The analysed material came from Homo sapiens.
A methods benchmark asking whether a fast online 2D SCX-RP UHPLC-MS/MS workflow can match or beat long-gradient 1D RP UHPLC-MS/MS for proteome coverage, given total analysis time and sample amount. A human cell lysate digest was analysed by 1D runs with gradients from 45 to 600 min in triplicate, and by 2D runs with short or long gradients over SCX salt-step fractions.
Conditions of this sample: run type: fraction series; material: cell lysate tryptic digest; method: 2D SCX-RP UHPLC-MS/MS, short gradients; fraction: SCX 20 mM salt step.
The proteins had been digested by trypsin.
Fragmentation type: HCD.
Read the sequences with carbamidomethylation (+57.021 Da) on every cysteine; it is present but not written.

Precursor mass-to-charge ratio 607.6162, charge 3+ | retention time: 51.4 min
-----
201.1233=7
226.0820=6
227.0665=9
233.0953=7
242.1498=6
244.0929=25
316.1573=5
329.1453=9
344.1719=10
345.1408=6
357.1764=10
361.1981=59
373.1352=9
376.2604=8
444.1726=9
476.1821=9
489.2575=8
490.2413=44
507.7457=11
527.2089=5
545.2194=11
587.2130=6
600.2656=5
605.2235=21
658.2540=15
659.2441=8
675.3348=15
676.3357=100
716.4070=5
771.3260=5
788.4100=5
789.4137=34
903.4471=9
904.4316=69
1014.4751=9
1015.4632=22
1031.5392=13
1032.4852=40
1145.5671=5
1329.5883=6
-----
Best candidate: MTDQEAIQDLWQ(+0.98)WR - 0.85; else MTDQEAIQ(+0.98)DLWQWR - 0.10
These differ only in where the modification sits.
Mass error: +3.8 ppm
Matched intensity: 60%
Bond coverage: 8 of 13
Source protein: Nucleophosmin (NPM1, P06748)
Organism: Homo sapiens
Precursor neutral mass: 1819.827 Da
Fragment matches, assuming the first:
-----
201.1233=7 ?
226.0820=6 ?
227.0665=9 ?
233.0953=7 b2
242.1498=6 IQ internal
244.0929=25 DQ internal
316.1573=5 ?
329.1453=9 QEA internal
344.1719=10 y2-NH3
345.1408=6 TDQ internal
357.1764=10 IQD internal
361.1981=59 y2
373.1352=9 DQE internal
376.2604=8 ?
444.1726=9 DQEA internal
476.1821=9 b4
489.2575=8 ?
490.2413=44 y3
507.7457=11 y7-H2O^2
527.2089=5 ?
545.2194=11 ?
587.2130=6 b5-H2O
600.2656=5 ?
605.2235=21 b5
658.2540=15 b6-H2O
659.2441=8 ?
675.3348=15 ?
676.3357=100 ?
716.4070=5 ?
771.3260=5 ?
788.4100=5 ?
789.4137=34 ?
903.4471=9 ?
904.4316=69 y6
1014.4751=9 y7-H2O
1015.4632=22 y7-NH3
1031.5392=13 ?
1032.4852=40 y7
1145.5671=5 y8
1329.5883=6 ?
-----